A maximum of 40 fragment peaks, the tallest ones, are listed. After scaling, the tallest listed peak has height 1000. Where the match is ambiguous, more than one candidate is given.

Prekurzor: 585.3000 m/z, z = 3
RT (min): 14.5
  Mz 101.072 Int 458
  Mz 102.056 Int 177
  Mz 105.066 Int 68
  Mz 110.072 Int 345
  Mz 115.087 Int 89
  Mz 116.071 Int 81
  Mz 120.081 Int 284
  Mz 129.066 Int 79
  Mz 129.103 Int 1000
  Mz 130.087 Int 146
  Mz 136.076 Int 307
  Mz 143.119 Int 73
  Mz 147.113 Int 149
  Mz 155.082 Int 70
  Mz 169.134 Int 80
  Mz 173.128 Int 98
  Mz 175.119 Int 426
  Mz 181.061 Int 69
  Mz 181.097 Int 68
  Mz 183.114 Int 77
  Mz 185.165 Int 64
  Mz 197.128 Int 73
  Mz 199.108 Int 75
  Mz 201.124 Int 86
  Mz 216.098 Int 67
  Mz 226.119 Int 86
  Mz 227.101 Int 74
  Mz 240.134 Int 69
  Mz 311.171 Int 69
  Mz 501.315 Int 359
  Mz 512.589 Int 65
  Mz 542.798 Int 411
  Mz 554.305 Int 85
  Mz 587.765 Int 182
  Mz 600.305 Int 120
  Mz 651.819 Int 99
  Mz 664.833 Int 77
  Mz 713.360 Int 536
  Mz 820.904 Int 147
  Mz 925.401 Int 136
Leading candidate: ISQPEDSRQPN[Deamidated]NVIR (confidence 0.85); ISQPEDSRQ[Deamidated]PNNVIR (confidence 0.10)
The fragments leave the site open.
Theoretical neutral mass: 1752.8755 Da; Share of listed intensity explained: 42%; Backbone bonds with an ion: 7 of 14; Protein's organism: Homo sapiens; Observed mass: 1752.878 Da
Assignments, taking the likeliest candidate:
  Mz 101.072 Int 458 Q immonium
  Mz 102.056 Int 177 E immonium
  Mz 105.066 Int 68 none
  Mz 110.072 Int 345 none
  Mz 115.087 Int 89 none
  Mz 116.071 Int 81 none
  Mz 120.081 Int 284 none
  Mz 129.066 Int 79 none
  Mz 129.103 Int 1000 none
  Mz 130.087 Int 146 none
  Mz 136.076 Int 307 none
  Mz 143.119 Int 73 none
  Mz 147.113 Int 149 none
  Mz 155.082 Int 70 none
  Mz 169.134 Int 80 none
  Mz 173.128 Int 98 a2
  Mz 175.119 Int 426 y1
  Mz 181.061 Int 69 none
  Mz 181.097 Int 68 none
  Mz 183.114 Int 77 b2-18
  Mz 185.165 Int 64 none
  Mz 197.128 Int 73 none
  Mz 199.108 Int 75 none
  Mz 201.124 Int 86 b2
  Mz 216.098 Int 67 none
  Mz 226.119 Int 86 none
  Mz 227.101 Int 74 none
  Mz 240.134 Int 69 none
  Mz 311.171 Int 69 b3-18
  Mz 501.315 Int 359 y4
  Mz 512.589 Int 65 none
  Mz 542.798 Int 411 y9(2+)
  Mz 554.305 Int 85 none
  Mz 587.765 Int 182 none
  Mz 600.305 Int 120 none
  Mz 651.819 Int 99 none
  Mz 664.833 Int 77 y11(2+)
  Mz 713.360 Int 536 y12(2+)
  Mz 820.904 Int 147 y14(2+)
  Mz 925.401 Int 136 none

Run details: Sample: Homo sapiens. Experimental condition: material: peripheral blood mononuclear cells; treatment: inflammatory stimulation plus dexamethasone; extract: cytoplasmic proteins. The sample was digested using trypsin. Ions fragmented via HCD.